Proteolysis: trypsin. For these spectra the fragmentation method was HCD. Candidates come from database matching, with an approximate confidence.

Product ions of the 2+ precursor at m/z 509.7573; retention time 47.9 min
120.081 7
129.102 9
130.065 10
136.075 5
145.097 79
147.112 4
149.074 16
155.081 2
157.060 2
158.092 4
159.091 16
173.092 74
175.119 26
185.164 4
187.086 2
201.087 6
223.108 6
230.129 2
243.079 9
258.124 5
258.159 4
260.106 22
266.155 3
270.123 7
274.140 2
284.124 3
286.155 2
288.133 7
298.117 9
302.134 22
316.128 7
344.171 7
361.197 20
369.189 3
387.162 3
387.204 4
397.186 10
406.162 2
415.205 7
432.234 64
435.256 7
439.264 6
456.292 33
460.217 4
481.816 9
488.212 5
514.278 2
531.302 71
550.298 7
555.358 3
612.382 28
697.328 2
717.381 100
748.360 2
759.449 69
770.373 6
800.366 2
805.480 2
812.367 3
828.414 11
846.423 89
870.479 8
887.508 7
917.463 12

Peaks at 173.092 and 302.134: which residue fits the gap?
The gap is 129.042, which matches glutamate (E), residue mass 129.043.

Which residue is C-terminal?
Arginine (R).

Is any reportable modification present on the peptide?
None to report.

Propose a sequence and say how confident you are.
{"TAEWVAWR": 0.99}

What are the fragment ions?
717.38 [y5], 846.42 [y6], 145.10 [a2], 173.09 [b2], 531.30 [y4], 432.23 [y3], 175.12 [y1], 302.13 [b3], 361.20 [y2], 159.09 [immonium W], 917.46 [y7], 828.41 [y6-H2O], 298.12 [int. EW-H2O], 344.17 [y2-NH3], 316.13 [int. EW], 415.21 [y3-NH3], 288.13 [int. EW-CO], 201.09 [int. AE], 258.12 [int. AW], 488.21 [b4], 460.22 [a4], 158.09 [y1-NH3], 258.16 [int. WV-CO], 284.12 [b3-H2O], 266.16 [y4 2+], 155.08 [b2-H2O], 286.16 [int. WV], 230.13 [int. AW-CO], 514.28 [y4-NH3], 274.14 [a3]

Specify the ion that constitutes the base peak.
m/z 717.381 is labelled y5, which refers to the last 5 residues (WVAWR), charge 1+.

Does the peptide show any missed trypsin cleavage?
It has none.

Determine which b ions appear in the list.
b2, b3 and b4.